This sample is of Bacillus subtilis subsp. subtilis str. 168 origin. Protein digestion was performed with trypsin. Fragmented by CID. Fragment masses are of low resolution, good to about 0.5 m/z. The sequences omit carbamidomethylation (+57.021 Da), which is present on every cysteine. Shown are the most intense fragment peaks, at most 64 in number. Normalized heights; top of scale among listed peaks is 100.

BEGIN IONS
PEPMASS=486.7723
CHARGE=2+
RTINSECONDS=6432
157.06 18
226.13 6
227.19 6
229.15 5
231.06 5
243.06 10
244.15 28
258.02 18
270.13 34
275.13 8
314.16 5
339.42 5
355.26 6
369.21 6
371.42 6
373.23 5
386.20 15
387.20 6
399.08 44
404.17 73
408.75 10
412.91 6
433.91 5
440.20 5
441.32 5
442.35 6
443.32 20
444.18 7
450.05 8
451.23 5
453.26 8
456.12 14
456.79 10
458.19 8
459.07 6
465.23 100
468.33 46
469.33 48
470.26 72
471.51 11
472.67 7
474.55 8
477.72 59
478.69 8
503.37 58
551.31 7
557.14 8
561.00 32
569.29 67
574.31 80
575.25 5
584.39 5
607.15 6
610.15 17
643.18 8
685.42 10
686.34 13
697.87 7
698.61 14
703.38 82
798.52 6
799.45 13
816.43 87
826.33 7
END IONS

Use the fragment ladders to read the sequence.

The neutral mass of the precursor (m/z 486.7723, 2+) is 971.530 Da.

y series, read from the C-terminus, beginning at water plus a proton (19.018):
y2 275.13: +256.11 = a gap consistent with K/Q + K/Q
y3 404.17: +129.04 = E
y4 503.37: +99.20 = V
y5 574.31: +70.94 = A
y6 703.38: +129.07 = E
y7 816.43: +113.05 = L/I
Interval from the last y ion to the full peptide (MH+): 156.11 = a gap consistent with R, or G + V

Start at 1.007 (a proton) and follow the b series from the N-terminus:
b? 157.06: +156.05 = a gap consistent with R, or G + V
b? 270.13: +113.07 = L/I
b? 399.08: +128.95 = E
b? 470.26: +71.18 = A
b? 569.29: +99.03 = V
b? 826.33: +257.04 = a gap consistent with A + W, or C(+57.02) + P, or E + K/Q, or R + T
What is left from the last b ion to MH+ less water: 128.20 = K/Q

b 826.33 plus y 275.13 differs from the neutral mass plus two protons by 127.92 = K/Q

From these steps alone: <gap 156.05>LEAVE(K/Q)(K/Q). Read L as L or I.

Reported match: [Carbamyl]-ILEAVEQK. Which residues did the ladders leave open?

- [Carbamyl]-I: calculated 156.090, observed 156.05
Peptide mass: 971.529 Da (calculated).

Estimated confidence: 0.90
Assigned peaks:
* 157.06 = b_1
* 270.13 = b_2
* 275.13 = y_2
* 386.20 = y_3-H2O
* 399.08 = b_3
* 404.17 = y_3
* 408.75 = y_7(2+)
* 470.26 = b_4
* 477.72 = parent-H2O(2+)
* 503.37 = y_4
* 551.31 = b_5-H2O
* 569.29 = b_5
* 574.31 = y_5
* 575.25 = y_5 M+1
* 685.42 = y_6-H2O
* 686.34 = y_6-NH3
* 703.38 = y_6
* 799.45 = y_7-NH3
* 816.43 = y_7
* 826.33 = b_7